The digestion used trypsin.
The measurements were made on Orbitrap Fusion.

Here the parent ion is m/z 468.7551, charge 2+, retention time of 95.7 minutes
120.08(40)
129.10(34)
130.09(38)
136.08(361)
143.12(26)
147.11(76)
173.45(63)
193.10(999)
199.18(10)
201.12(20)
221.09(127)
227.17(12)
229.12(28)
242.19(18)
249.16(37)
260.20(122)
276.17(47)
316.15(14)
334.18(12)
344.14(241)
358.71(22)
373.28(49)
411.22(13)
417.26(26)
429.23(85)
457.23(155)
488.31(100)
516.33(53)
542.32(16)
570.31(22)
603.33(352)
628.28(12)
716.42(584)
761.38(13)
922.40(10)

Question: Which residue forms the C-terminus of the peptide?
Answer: Lysine, K.

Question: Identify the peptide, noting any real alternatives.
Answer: GYIDDIIK
Est. probability: 99%
Close rivals: nothing close

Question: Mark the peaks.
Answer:
147.11,y1
260.20,y2
373.28,y3
488.31,y4
603.33,y5
716.42,y6
358.71,y6 2+
221.09,b2
334.18,b3
129.10,y1-H2O
130.09,y1-NH3
242.19,y2-H2O
193.10,a2
199.18,internal-II-CO
201.12,internal-ID-CO
227.17,internal-II
229.12,internal-ID
344.14,internal-IDD
457.23,internal-IDDI
136.08,imm(Y)

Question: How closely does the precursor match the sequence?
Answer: With a calculated m/z of 468.7555, the error comes to -0.8 ppm.

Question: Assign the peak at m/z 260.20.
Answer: m/z 260.20 is assigned as y2, that is, the last 2 residues (IK), charge 1+.

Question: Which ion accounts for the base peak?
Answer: m/z 193.10 represents a2, namely the first 2 residues (GY), charge 1+, minus CO.

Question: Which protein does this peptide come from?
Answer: Carboxyl transferase domain protein (CLOSTASPAR_05439, C0D841, [Clostridium] asparagiforme), residues 451 to 458.